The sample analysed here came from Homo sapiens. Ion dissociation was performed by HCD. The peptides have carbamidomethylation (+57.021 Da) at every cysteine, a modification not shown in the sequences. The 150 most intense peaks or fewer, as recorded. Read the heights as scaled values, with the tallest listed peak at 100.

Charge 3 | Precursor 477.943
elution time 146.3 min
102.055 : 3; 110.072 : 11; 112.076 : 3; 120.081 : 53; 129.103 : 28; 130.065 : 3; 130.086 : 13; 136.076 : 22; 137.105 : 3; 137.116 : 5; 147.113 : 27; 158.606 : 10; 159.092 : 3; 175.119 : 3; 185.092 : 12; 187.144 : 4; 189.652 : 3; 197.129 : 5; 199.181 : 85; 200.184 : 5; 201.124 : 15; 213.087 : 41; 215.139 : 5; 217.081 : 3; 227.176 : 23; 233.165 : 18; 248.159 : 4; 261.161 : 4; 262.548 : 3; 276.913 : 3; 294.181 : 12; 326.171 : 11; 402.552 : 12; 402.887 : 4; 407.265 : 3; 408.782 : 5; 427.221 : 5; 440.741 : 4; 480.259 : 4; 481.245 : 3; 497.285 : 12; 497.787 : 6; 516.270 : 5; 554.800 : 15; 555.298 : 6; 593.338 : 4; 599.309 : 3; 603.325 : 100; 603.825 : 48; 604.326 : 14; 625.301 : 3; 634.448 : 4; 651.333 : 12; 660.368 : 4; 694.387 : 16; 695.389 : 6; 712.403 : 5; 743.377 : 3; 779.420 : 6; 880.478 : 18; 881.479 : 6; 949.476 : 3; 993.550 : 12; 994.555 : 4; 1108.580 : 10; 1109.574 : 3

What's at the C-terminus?
Residue: lysine (K).

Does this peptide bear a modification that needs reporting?
No, none to report.

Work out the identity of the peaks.
147.11 is y1, 294.18 is y2, 407.27 is y3, 651.33 is y5, 326.17 is y5^2+, 779.42 is y6, 880.48 is y7, 440.74 is y7^2+, 993.55 is y8, 497.29 is y8^2+, 1108.58 is y9, 554.80 is y9^2+, 603.33 is y10^2+, 402.55 is y10^3+, 227.18 is b2, 129.10 is y1-H2O, 130.09 is y1-NH3, 199.18 is a2, 185.09 is internal-PD-CO, 187.14 is internal-IT-CO, 197.13 is internal-IT-H2O, 213.09 is internal-PD, 215.14 is internal-IT, 233.17 is internal-LF-CO, 261.16 is internal-LF, 427.22 is internal-PDIT, 102.06 is imm(E), 120.08 is imm(F), 200.18 is a2 isotope, 402.89 is y10^3+ isotope, 497.79 is y8^2+ isotope, 555.30 is y9^2+ isotope, 603.83 is y10^2+ isotope, 604.33 is y10^2+ 2nd isotope, 881.48 is y7 isotope, 994.56 is y8 isotope, 1109.57 is y9 isotope

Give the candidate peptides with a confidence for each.
ILPDITKDELFK
Probability: 0.99
Not ruled out: none